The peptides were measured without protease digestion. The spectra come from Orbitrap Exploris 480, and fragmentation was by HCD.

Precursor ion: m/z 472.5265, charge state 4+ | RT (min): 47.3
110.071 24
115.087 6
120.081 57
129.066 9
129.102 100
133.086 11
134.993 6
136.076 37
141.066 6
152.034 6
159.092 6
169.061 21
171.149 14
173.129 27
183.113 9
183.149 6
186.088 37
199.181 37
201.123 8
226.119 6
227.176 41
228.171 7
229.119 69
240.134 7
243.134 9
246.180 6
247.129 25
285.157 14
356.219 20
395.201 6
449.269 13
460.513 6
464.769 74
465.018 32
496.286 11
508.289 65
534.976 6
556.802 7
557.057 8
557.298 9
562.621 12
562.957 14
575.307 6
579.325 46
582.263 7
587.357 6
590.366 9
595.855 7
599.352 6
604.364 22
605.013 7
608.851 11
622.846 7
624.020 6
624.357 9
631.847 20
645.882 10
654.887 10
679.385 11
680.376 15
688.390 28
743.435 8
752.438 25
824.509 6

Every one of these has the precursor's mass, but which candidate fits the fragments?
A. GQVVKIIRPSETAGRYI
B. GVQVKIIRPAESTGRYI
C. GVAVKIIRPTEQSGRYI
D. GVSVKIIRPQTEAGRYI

A = GQVVKIIRPSETAGRYI. b and y ions matched to peaks: 11 for A, 7 for B, 1 for C and 4 for D.

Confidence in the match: 0.99
Peak annotations: 508.29 is y4; 579.33 is y5; 680.38 is y6; 575.31 is y10++; 631.85 is y11++; 688.39 is y12++; 752.44 is y13++; 186.09 is b2; 285.16 is b3; 604.36 is b11++; 654.89 is b12++; 622.85 is y11-H2O++; 679.39 is y12-H2O++; 743.44 is y13-H2O++; 169.06 is b2-NH3; 595.86 is b11-NH3++; 645.88 is b12-H2O++; 136.08 is imm(Y)